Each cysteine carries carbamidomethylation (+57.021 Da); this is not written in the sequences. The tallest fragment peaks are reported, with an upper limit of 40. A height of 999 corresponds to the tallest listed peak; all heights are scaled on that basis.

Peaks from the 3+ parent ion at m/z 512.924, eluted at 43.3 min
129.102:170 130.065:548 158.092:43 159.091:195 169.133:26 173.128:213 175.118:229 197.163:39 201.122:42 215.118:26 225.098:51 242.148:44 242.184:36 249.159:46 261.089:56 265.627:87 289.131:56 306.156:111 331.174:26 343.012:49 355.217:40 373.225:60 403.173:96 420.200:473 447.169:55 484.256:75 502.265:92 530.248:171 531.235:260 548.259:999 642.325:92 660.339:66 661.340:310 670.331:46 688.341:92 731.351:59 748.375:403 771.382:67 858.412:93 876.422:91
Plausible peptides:
1. KLMEWTSLQNMR - 0.99
Molecular formula: C66H109N19O19S2
Monoisotopic mass: 1535.7589 Da
Explained intensity: 79%
Cleavages seen: 10 of 11
Measured neutral mass: 1535.750 Da
Identified fragments:
129.102 170 unknown
130.065 548 unknown
158.092 43 y1-NH3
159.091 195 imm. W
169.133 26 unknown
173.128 213 int. SL-CO
175.118 229 y1
197.163 39 unknown
201.122 42 int. SL
215.118 26 unknown
225.098 51 unknown
242.148 44 int. LQ
242.184 36 b2
249.159 46 unknown
261.089 56 int. ME
265.627 87 unknown
289.131 56 y2-NH3
306.156 111 y2
331.174 26 y5++
343.012 49 unknown
355.217 40 b3-H2O
373.225 60 b3
403.173 96 y3-NH3
420.200 473 y3
447.169 55 int. MEW
484.256 75 b4-H2O
502.265 92 b4
530.248 171 y4-H2O
531.235 260 y4-NH3
548.259 999 y4
642.325 92 unknown
660.339 66 unknown
661.340 310 y5
670.331 46 b5-H2O
688.341 92 b5
731.351 59 y6-NH3
748.375 403 y6
771.382 67 b6-H2O
858.412 93 b7-H2O
876.422 91 b7

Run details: The sample under study is from Homo sapiens. Spectra were acquired by HCD fragmentation.